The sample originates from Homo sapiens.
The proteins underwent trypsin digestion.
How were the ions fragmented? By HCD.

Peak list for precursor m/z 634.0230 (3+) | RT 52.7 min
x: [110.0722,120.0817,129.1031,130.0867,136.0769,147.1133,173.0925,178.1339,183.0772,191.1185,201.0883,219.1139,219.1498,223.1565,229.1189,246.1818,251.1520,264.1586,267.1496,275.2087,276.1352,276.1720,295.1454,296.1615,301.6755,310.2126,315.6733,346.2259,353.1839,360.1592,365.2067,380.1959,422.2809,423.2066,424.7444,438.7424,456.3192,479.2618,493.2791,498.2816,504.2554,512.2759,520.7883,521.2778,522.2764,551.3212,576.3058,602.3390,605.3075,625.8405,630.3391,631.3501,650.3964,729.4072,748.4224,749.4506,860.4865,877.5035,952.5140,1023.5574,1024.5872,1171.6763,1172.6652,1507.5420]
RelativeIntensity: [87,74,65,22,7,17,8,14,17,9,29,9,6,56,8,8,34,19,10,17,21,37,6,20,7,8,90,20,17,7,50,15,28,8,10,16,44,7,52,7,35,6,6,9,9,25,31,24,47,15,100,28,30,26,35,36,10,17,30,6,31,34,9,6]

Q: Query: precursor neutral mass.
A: 1899.047 Da, obtained as 3 × (m/z − 1.00728).

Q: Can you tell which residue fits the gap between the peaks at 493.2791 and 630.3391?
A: The spacing of 137.0600 matches histidine (H), whose residue mass is 137.0589.

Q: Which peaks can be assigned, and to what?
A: y1 +K 147.1133; y2 +K 275.2087; y3 +F 422.2809; y4 +E 551.3212; y5 +V 650.3964; y8 +FQV 1024.5872; b2 +HI 251.1520; b4 +LE 493.2791; b5 +H 630.3391; b5++ 315.6733; b6 +V 729.4072; b6++ 365.2067; b7++ +F 438.7424; b8++ +F 512.2759; b9++ +Q 576.3058; b10++ +V 625.8405; y1-H2O 129.1031; y1-NH3 130.0867; y7-NH3 860.4865; b3-H2O 346.2259; a2 223.1565; a5 602.3390; internal VE 229.1189; internal FF-CO 267.1496; internal FQ 276.1352; internal FK 276.1720; internal FF 295.1454; internal LEH 380.1959; internal FFQ 423.2066; internal LEHV 479.2618; internal VFFQ 522.2764; H immonium 110.0722; F immonium 120.0817

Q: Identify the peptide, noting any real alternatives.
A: HILEHVFFQVVEFKK (prob. 0.99)

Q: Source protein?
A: Intraflagellar transport protein 52 homolog (IFT52, Q9Y366), residues 405 to 419.

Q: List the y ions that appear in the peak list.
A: y1, y2, y3, y4, y5 and y8.

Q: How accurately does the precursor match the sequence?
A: theoretical_mz=634.0208; error=+3.4 ppm.